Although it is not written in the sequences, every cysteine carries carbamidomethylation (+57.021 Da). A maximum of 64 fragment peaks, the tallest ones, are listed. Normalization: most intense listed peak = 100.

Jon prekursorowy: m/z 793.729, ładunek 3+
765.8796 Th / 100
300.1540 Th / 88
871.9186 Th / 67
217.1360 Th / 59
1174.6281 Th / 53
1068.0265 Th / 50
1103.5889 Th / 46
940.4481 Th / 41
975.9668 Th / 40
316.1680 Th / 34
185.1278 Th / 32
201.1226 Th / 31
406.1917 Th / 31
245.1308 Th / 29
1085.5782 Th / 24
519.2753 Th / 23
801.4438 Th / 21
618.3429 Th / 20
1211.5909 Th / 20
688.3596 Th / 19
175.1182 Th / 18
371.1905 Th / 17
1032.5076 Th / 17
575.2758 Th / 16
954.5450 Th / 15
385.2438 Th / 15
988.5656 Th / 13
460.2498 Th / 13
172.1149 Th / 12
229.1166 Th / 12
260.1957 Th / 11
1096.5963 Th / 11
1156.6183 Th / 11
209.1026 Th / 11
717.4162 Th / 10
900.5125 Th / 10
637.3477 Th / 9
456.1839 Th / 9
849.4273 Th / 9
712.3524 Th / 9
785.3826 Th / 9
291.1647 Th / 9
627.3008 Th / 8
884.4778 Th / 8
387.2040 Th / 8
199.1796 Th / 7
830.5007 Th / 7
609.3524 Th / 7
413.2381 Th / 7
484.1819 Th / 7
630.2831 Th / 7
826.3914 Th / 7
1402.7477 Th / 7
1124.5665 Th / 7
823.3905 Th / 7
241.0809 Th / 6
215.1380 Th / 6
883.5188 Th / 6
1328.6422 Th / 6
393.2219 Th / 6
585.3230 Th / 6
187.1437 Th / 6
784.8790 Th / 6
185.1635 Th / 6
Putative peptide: MIALAHPDYRPLLEEYYER (confidence 99%)
Modified residues: none | Chemical formula: C109H163N27O31S | Intensity explained: 46% | Measured neutral mass: 2378.165 Da | Order not shown by the fragments: Y9-R10, P11-E15, Y16-E18
Ions assigned:
| m/z | ion |
|---|---|
| 175.1182 | y1 |
| 185.1278 | int IA |
| 209.1026 | int AH |
| 217.1360 | a2 |
| 245.1308 | b2 |
| 316.1680 | b3 |
| 393.2219 | int ALAH |
| 609.3524 | a6 |
| 630.2831 | y4 |
| 637.3477 | b6 |
| 712.3524 | y17^3 |
| 765.8796 | y11^2 |
| 823.3905 | y12^2 |
| 849.4273 | b8 |
| 871.9186 | y13^2 |
| 940.4481 | y14^2 |
| 975.9668 | y15^2 |
| 1032.5076 | y16^2 |
| 1068.0265 | y17^2 |
| 1124.5665 | y18^2 |
| 1211.5909 | y9 |
Probably mixed in: ATDSAVLHDYDGSFVILDSTPR, 3+, precursor 793.72. Ions: y4 460.2498, y5 575.2758, y6 688.3596, y7 801.4438, y8 900.5125

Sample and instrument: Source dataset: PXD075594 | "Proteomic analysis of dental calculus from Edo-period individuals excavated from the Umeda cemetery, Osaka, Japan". Experimental condition: organism: Homo sapiens; material: dental calculus (archaeological). Proteins were proteolysed with trypsin. Fragment spectra were generated by HCD and measured on Q Exactive Plus.